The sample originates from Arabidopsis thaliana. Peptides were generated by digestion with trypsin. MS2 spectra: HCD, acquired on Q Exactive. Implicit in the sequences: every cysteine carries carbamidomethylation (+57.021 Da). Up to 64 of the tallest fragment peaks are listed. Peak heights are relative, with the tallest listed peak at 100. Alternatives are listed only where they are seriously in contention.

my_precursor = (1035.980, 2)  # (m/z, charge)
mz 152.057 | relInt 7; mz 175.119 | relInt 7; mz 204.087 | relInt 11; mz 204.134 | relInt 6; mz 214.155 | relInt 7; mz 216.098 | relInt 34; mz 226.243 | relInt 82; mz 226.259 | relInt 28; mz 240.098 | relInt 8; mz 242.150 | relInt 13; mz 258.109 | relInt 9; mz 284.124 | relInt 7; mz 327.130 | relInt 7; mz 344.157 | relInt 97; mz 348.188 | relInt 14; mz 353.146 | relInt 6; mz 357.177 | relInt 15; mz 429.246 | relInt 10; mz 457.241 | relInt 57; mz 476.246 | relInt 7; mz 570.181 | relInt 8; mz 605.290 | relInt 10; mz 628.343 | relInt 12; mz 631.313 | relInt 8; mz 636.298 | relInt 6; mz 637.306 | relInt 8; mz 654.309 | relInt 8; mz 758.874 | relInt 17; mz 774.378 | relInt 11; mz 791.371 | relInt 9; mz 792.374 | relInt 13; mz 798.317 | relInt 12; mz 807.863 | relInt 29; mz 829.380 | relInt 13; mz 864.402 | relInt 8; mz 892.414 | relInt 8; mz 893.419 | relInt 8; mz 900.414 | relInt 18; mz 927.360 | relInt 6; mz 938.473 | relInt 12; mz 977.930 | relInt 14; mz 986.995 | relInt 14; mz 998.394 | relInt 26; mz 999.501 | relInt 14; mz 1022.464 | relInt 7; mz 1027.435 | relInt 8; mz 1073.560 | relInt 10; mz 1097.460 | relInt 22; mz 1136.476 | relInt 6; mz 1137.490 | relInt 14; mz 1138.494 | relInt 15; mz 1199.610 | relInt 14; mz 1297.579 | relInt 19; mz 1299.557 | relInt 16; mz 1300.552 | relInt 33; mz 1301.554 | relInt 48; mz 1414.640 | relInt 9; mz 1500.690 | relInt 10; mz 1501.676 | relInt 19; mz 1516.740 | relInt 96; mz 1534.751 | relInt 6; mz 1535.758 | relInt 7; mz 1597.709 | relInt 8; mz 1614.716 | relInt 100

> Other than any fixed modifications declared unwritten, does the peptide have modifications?
Yes; phosphorylation on S13.

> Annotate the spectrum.
175.12 is y1 +R, 631.31 is y5, 798.32 is y6 +S[Phospho], 927.36 is y7 +E, 998.39 is y8 +A, 1097.46 is y9 +V, 1297.58 is y11 +TV, 1614.72 is y14 +PGY, 807.86 is y14^2+, 864.40 is y15^2+ +L, 216.10 is b2 +SQ, 344.16 is b3 +Q, 457.24 is b4 +L, 774.38 is b7 +PGY, 1073.56 is b10 +TVV, 829.38 is y7-H3PO4, 900.41 is y8-H3PO4, 1199.61 is y11-H3PO4, 1516.74 is y14-H3PO4, 758.87 is y14-H3PO4^2+, 327.13 is b3-NH3, 429.25 is a4, 987.00 is precursor-H3PO4^2+, 214.16 is int. QL-CO, 242.15 is int. QL

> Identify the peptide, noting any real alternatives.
{"SQQLPGYTVVAES[Phospho]NDNLR": "99%"}

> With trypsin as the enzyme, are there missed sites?
Zero missed sites.

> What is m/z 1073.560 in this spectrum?
m/z 1073.560 corresponds to b10, i.e. the first 10 residues (SQQLPGYTVV), charge 1+.

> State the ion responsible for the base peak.
Identity of m/z 1614.716: y14 - the last 14 residues (PGYTVVAESNDNLR), charge 1+.